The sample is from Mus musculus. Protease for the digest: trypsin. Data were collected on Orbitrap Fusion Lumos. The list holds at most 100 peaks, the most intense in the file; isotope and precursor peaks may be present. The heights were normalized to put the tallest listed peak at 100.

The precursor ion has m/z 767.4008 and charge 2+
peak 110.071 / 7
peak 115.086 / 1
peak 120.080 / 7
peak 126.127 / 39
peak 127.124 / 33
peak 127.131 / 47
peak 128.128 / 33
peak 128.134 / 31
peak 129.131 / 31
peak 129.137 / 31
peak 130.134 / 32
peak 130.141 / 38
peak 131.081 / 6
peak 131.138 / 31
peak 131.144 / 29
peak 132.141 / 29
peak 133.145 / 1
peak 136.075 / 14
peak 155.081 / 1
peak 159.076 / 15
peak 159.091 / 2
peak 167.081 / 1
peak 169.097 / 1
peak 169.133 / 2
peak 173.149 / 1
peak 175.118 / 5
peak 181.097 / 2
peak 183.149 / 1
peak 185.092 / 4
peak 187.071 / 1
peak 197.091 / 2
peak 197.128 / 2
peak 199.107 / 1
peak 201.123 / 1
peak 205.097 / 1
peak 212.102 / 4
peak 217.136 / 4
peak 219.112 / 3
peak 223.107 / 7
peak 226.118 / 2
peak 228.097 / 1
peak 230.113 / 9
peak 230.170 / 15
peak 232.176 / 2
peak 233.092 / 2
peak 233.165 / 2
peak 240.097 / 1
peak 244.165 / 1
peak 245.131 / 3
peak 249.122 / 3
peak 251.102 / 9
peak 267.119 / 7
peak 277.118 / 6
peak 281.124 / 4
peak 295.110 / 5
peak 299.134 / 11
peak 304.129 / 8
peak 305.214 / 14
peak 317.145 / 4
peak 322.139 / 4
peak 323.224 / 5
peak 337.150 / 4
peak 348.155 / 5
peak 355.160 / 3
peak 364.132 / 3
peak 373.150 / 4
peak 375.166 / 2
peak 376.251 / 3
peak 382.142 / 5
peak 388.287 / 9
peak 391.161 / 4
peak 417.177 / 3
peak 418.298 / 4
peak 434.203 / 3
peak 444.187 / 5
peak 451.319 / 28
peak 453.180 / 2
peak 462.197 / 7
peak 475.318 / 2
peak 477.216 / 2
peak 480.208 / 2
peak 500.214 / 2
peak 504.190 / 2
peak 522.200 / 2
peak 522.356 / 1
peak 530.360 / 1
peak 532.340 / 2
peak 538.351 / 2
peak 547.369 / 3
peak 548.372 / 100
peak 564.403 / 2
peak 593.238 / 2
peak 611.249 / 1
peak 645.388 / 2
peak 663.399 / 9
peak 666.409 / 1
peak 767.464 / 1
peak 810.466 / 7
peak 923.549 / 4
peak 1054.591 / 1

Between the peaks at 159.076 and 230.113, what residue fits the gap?
Observed difference: 71.037. Matching residue: alanine (A). Residue mass: 71.037.

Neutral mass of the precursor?
It is 1532.787 Da, since (m/z − 1.00728) × 2 gives that value.

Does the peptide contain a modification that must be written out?
Yes. Modification list: a TMTpro tag on K11.

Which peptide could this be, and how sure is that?
1) SAASYMLFDPK(+304.21): 99%

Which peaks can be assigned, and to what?
120.080 -> imm(F), 126.127 -> tag reporter, 127.124 -> tag reporter, 127.131 -> tag reporter, 128.128 -> tag reporter, 128.134 -> tag reporter, 129.131 -> tag reporter, 129.137 -> tag reporter, 130.134 -> tag reporter, 130.141 -> tag reporter, 131.138 -> tag reporter, 131.144 -> tag reporter, 132.141 -> tag reporter, 133.145 -> tag reporter, 136.075 -> imm(Y), 159.076 -> b2, 212.102 -> b3-H2O, 217.136 -> internal-ML-CO, 223.107 -> internal-SY-CO, 230.113 -> b3, 233.092 -> internal-SY-H2O, 245.131 -> internal-ML, 251.102 -> internal-SY, 295.110 -> internal-YM, 299.134 -> b4-H2O, 304.129 -> internal-ASY-H2O, 305.214 -> intact tag, 317.145 -> b4, 322.139 -> internal-ASY, 364.132 -> internal-SYM-H2O, 382.142 -> internal-SYM, 451.319 -> y1, 453.180 -> internal-ASYM, 462.197 -> b5-H2O, 480.208 -> b5, 530.360 -> y2-H2O, 548.372 -> y2, 593.238 -> b6-H2O, 611.249 -> b6, 645.388 -> y3-H2O, 663.399 -> y3, 810.466 -> y4, 923.549 -> y5, 1054.591 -> y6

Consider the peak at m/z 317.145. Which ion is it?
The peak at m/z 317.145 is the ion b4, which here means the first 4 residues (SAAS), charge 1+.

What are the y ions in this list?
y1, y2, y3, y4, y5 and y6.

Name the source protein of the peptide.
Endoplasmic reticulum protein SC65 (P3h4, Q8K2B0), residues 321 to 331.

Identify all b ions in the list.
b2, b3, b4, b5 and b6.